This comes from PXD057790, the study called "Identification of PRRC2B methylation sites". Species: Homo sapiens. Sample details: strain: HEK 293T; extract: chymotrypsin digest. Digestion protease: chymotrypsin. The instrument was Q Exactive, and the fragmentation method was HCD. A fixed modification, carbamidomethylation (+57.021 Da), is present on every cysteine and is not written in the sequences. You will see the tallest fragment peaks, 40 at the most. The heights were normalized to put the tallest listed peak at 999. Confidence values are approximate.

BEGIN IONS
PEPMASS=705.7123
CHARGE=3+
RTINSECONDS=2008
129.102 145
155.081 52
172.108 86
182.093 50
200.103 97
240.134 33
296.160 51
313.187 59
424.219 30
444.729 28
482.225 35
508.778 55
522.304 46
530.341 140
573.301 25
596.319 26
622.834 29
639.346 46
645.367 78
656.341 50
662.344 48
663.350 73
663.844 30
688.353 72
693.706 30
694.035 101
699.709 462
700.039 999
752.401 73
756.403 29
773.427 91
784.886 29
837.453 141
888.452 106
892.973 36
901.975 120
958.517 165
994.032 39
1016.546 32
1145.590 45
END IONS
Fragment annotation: 700.039 -> precursor-17^3+, 699.709 -> precursor-18^3+, 958.517 -> y17^2+, 837.453 -> y15^2+, 530.341 -> y5, 901.975 -> y16^2+, 888.452 -> y8, 200.103 -> b2, 773.427 -> y7, 172.108 -> a2, 645.367 -> y6, 752.401 -> y13^2+, 688.353 -> y12^2+, 313.187 -> b3, 508.778 -> y9^2+, 296.160 -> b3-17, 182.093 -> b2-18, 639.346 -> y17^3+, 1145.590 -> y10, 994.032 -> y18^2+, 892.973 -> y16-18^2+, 482.225 -> b5-17, 1016.546 -> y9, 424.219 -> b4-18, 784.886 -> b14-17^2+, 622.834 -> y11^2+, 756.403 -> y7-17, 444.729 -> y8^2+, 573.301 -> y10^2+
Plausible peptides:
1. QALEGLKMVEKDQDGGRKL | 99%
Modified residues: none
Elemental formula: C89H155N27O30S
Calculated mass: 2114.1154 Da
Share of listed intensity explained: 84%
Backbone bonds with an ion: 13 of 18
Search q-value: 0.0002
Protein: Small ribosomal subunit protein eS19 (RPS19, P39019)
Organism: Homo sapiens
Neutral mass: 2114.115 Da
Stretches of unproven order: G5-L6, G15-L19